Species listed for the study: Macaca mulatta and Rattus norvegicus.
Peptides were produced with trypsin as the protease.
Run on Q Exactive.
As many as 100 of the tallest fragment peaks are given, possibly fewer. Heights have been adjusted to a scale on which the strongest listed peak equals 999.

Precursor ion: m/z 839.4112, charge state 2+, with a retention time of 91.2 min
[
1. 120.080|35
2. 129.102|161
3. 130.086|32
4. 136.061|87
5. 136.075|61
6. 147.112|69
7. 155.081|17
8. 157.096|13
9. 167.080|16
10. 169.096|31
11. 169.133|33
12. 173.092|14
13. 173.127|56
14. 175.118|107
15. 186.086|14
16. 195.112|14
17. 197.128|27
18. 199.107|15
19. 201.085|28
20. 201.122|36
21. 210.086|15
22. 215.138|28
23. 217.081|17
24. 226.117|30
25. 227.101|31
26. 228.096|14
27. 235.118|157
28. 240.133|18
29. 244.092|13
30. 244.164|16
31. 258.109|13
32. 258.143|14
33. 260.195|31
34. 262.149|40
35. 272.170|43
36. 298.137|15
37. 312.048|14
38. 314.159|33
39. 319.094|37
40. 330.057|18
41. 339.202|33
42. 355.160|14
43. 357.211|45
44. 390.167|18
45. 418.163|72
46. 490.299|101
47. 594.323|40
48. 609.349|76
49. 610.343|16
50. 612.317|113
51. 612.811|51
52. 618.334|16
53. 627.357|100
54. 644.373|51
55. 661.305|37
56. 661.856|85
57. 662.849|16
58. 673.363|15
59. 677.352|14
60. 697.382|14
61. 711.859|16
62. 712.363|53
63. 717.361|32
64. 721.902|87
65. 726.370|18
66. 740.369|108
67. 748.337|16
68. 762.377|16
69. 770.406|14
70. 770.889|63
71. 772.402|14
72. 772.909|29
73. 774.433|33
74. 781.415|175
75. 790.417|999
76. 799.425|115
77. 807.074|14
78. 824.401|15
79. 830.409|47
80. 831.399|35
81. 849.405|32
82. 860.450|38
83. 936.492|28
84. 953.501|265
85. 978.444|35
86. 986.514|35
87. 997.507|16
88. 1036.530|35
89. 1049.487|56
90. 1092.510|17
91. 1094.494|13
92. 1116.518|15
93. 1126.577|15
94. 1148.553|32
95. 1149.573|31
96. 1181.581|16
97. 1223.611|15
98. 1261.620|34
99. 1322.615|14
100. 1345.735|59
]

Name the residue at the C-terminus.
Arginine, R.

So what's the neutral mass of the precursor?
A neutral mass of 1676.808 Da follows from (m/z − 1.00728) × 2.

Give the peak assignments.
175.118	y1
240.133	b2-18
258.143	b2
262.149	y2
339.202	b3-18
357.211	b3
594.323	b6-98
612.317	y11-98(2+)
618.334	y5
661.305	y11(2+)
661.856	y12-98(2+)
726.370	y13-98(2+)
774.433	y6
790.417	precursor-98(2+)
830.409	precursor-18(2+)
986.514	y8
1126.577	y10-98
1223.611	y11-98

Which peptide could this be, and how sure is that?
#1 KEVPAS[Phospho]PDRLWGSR: 99%